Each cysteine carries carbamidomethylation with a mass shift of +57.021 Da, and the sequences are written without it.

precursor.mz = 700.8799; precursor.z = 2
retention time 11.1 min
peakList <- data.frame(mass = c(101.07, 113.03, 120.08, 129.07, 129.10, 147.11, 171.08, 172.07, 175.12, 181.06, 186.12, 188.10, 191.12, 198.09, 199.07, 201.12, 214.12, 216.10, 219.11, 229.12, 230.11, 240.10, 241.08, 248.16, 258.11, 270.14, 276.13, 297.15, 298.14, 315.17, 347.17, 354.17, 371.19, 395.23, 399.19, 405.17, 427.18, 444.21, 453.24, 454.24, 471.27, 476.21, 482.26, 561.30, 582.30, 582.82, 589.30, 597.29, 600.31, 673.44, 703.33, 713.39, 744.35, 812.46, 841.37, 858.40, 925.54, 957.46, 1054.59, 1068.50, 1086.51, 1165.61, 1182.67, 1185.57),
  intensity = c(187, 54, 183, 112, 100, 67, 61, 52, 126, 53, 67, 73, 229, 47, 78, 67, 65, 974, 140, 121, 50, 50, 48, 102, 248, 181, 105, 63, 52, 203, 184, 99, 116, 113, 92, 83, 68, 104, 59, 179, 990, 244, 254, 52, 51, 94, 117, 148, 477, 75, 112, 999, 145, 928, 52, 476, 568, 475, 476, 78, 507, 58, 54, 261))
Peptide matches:
1. AFQELVLEPAQR, probability 99%
Modifications: none | Monoisotopic mass: 1399.7460 Da | Mass error: -0.5 ppm | Matched intensity: 55% | Backbone bonds with an ion: 8 of 11 | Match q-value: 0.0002 | Order taken from the database: A1-F2, P9-Q11
What each peak is: {"imm(Q)": 101.07, "imm(F)": 120.08, "y1": 175.12, "a2": 191.12, "b2": 219.11, "int QE-CO": 230.11, "int QE-H2O": 240.10, "int QE": 258.11, "int FQ": 276.13, "int PAQ": 297.15, "int EPA": 298.14, "b3": 347.17, "int QEL": 371.19, "y4-NH3": 454.24, "y4": 471.27, "b4": 476.21, "a5": 561.30, "y5-H2O": 582.30, "y10-H2O(2+)": 582.82, "b5": 589.30, "y5": 600.31, "y6": 713.39, "y7": 812.46, "y8": 925.54, "y9": 1054.59, "y10-NH3": 1165.61}

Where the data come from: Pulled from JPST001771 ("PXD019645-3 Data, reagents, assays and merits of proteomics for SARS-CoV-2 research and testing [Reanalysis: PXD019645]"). Sample details: material: cells. The peptides come from proteins digested with trypsin. Tandem mass spectra were obtained on Orbitrap Fusion Lumos.